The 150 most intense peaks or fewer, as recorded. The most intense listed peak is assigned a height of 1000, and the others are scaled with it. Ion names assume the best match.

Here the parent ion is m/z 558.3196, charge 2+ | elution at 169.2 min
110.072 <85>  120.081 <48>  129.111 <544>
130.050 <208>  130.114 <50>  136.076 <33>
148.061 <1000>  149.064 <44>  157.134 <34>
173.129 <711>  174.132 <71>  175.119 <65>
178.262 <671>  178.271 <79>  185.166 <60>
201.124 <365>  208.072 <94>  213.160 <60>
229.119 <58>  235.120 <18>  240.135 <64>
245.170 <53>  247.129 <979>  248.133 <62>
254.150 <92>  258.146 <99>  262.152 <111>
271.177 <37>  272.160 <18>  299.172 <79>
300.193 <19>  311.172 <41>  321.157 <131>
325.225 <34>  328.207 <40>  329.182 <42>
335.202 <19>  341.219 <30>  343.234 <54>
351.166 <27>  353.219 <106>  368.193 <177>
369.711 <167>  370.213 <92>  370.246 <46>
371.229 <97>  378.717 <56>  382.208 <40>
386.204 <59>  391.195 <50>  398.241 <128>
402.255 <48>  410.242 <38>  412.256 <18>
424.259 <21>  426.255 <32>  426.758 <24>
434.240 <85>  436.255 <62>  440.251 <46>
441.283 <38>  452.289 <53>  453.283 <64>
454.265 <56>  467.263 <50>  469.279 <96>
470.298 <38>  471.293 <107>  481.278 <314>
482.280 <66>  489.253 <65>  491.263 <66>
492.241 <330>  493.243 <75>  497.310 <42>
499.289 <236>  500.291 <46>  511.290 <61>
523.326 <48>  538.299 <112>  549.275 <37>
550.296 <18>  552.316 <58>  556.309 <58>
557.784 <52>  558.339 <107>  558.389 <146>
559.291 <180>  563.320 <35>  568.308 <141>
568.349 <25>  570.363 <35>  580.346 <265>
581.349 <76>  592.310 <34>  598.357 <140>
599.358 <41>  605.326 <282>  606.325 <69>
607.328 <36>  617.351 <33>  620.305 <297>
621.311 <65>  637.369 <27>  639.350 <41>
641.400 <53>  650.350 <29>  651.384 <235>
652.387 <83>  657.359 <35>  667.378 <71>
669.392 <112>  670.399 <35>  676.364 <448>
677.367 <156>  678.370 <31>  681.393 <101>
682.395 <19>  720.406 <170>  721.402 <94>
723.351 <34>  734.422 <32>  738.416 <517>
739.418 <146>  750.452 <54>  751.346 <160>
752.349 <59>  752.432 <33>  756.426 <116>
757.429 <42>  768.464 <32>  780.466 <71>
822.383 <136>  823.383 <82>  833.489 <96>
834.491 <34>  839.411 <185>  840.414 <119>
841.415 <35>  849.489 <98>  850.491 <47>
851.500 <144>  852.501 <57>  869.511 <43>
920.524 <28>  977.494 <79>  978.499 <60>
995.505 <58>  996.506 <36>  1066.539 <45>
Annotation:
- 148.061: y1 +E
- 247.129: y2 +V
- 617.351: y6
- 201.124: b2 +TV
- 258.146: b3 +G
- 329.182: b4 +A
- 386.204: b5 +G
- 499.289: b6 +I
- 598.357: b7 +V
- 669.392: b8 +A
- 756.426: b9 +S
- 869.511: b10 +I
- 130.050: y1-H2O
- 229.119: y2-H2O
- 240.135: b3-H2O
- 311.172: b4-H2O
- 368.193: b5-H2O
- 481.278: b6-H2O
- 580.346: b7-H2O
- 651.384: b8-H2O
- 738.416: b9-H2O
- 851.500: b10-H2O
- 173.129: a2
- 471.293: a6
- 570.363: a7
- 641.400: a8
- 185.166: int IV-CO
- 213.160: int IV
- 254.150: int ASI-H2O
- 272.160: int ASI
- 299.172: int GAGI
- 300.193: int SIV
- 341.219: int AGIV
- 371.229: int IVAS
- 149.064: y1 iso1
- 174.132: a2 iso1
- 248.133: y2 iso1
- 482.280: b6-H2O iso1
- 500.291: b6 iso1
- 581.349: b7-H2O iso1
- 599.358: b7 iso1
- 652.387: b8-H2O iso1
- 670.399: b8 iso1
- 739.418: b9-H2O iso1
- 757.429: b9 iso1
- 852.501: b10-H2O iso1
Assignment: TVGAGIVASIVE
Probability correct: 0.99
Modifications: none | Formula: C49H86N12O17 | Share of listed intensity explained: 45% | Backbone bonds with an ion: 10 of 11 | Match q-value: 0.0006 | Protein match: Elongation factor Tu 1 (tuf1, Q2K9N2) | Position in protein: 380-391 | Measured neutral mass: 1114.625 Da

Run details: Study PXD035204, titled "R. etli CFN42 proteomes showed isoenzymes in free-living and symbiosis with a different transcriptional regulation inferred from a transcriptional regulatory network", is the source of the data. The biological source of the sample is Rhizobium etli CFN 42. Conditions of this sample: strain: CFN42; material: free-living cells; setting: free-living culture; time: 6 h growth; medium: minimal medium with ammonium chloride and succinate. The digest was prepared with trypsin. Fragmentation by HCD; spectra measured on LTQ.